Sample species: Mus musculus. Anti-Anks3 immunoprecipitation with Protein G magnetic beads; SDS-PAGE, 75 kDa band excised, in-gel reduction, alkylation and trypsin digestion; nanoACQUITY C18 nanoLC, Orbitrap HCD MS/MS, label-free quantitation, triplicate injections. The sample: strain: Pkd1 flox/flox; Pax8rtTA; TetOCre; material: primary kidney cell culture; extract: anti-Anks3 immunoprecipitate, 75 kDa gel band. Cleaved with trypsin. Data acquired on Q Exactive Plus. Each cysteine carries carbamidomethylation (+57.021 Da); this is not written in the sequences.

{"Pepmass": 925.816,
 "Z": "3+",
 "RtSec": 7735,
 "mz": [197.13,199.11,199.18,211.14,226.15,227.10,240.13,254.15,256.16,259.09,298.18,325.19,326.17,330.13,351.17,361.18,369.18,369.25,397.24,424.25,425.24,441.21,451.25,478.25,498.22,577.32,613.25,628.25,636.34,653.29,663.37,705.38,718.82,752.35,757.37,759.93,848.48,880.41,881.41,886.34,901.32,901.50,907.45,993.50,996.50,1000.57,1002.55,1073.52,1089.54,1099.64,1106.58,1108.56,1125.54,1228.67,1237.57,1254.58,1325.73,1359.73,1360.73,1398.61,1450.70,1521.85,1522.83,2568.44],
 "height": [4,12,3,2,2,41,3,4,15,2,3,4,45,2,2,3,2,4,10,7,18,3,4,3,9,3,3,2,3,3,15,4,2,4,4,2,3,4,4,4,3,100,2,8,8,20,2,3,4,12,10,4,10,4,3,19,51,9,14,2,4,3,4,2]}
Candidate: AALLGSEDPAAEEPVPEVVPVQVETTK [99%]
Mods: none
Molecular formula: C122H199N29O44
Calculated mass: 2774.4226 Da
Matched intensity: 77%
Species: Mus musculus
Marked peaks: 478.25 y4; 577.32 y5; 705.38 y6; 901.50 y8; 451.25 y8 2+; 1000.57 y9; 1099.64 y10; 1228.67 y11; 1325.73 y12; 663.37 y12 2+; 1521.85 y14; 256.16 b3; 369.25 b4; 757.37 b8; 996.50 b11; 1125.54 b12; 1254.58 b13; 1450.70 b15; 907.45 b10-H2O; 197.13 PV internal; 199.11 EP-CO internal; 227.10 EP internal; 240.13 PAA internal; 259.09 EE internal; 325.19 PVQ internal; 326.17 EPV internal; 330.13 AEE internal; 369.18 PAAE internal; 424.25 VPVQ internal; 425.24 VPEV internal; 498.22 PAAEE internal